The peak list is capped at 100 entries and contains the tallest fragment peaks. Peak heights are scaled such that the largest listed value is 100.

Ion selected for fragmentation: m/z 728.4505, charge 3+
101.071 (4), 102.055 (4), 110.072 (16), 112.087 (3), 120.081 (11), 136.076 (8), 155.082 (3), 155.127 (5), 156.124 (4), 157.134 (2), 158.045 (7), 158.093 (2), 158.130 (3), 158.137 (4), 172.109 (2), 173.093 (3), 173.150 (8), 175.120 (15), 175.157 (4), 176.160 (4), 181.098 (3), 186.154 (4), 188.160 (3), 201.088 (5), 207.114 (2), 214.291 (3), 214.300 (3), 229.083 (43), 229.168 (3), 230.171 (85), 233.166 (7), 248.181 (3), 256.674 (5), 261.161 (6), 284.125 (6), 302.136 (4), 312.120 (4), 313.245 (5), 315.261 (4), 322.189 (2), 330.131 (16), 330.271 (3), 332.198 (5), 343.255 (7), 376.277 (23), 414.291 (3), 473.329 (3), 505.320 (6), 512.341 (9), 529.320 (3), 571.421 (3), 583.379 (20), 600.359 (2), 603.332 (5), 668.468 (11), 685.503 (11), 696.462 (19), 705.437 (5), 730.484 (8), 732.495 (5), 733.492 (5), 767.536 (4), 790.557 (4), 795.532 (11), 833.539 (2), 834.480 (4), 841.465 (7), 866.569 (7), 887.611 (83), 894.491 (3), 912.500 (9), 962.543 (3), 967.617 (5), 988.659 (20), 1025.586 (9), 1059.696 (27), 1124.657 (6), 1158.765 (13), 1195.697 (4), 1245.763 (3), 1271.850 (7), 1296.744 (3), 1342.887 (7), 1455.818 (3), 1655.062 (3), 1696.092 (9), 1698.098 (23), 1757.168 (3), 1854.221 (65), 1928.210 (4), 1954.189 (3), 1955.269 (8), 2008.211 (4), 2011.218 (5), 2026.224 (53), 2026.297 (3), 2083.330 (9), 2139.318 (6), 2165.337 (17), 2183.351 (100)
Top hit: (tmt)-GATPGK(succ)ALVATPGK(tmt)K(tmt)
ID confidence: 75%
Fragment annotation: 2183.35 is prec | 230.17 is tag ion | 887.61 is y4 | 1059.70 is y6 | 376.28 is y1 | 988.66 is y5 | 1158.77 is y7 | 912.50 is b7 | 1025.59 is b8 | 512.34 is internal PGK(tmt) | 841.47 is b6 | 1271.85 is y8 | 1342.89 is y9 | 1124.66 is b9 | 790.56 is y3 | 1195.70 is b10 | 1296.74 is b11 | 894.49 is b7-H2O

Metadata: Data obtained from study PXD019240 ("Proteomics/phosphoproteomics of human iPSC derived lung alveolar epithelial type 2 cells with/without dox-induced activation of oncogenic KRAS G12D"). The analysed material came from Homo sapiens. Experimental condition: strain: iPSC line with NKX2-1 GFP and SFTPC tdTomato reporters; material: iPSC-derived alveolar epithelial type 2 cells; genotype: doxycycline-inducible KRAS G12D in AAVS1; extract: whole proteome; tmt mix: doxycycline vs vehicle. Proteins were subjected to digestion with trypsin. Spectra from Q Exactive HF-X. Where isotope peaks gave a fragment's charge, it was converted to its singly charged m/z.